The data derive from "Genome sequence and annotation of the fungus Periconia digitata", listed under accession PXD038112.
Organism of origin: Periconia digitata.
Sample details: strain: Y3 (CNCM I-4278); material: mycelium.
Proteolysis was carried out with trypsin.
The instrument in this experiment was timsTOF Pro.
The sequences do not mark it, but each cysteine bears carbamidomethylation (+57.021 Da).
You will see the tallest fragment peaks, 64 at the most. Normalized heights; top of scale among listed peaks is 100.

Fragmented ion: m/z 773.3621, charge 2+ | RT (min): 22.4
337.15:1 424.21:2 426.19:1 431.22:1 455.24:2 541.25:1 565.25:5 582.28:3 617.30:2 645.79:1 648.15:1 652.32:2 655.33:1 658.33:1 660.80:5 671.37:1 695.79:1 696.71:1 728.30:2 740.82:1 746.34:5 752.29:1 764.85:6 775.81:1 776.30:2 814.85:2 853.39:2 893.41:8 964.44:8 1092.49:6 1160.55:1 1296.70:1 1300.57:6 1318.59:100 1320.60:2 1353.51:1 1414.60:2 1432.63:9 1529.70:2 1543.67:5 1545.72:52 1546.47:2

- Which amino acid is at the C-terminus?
  R (arginine).

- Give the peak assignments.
  m/z 565.25: b5-NH3
m/z 582.28: b5
m/z 617.30: y5
m/z 746.34: y6
m/z 764.85: precursor-NH3 2+
m/z 893.41: y7
m/z 964.44: y8
m/z 1092.49: y9
m/z 1300.57: y11-H2O
m/z 1318.59: y11
m/z 1432.63: y12
m/z 1545.72: precursor

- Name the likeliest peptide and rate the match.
  LNPEQAFEGEQQR, very high

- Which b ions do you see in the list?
  b5.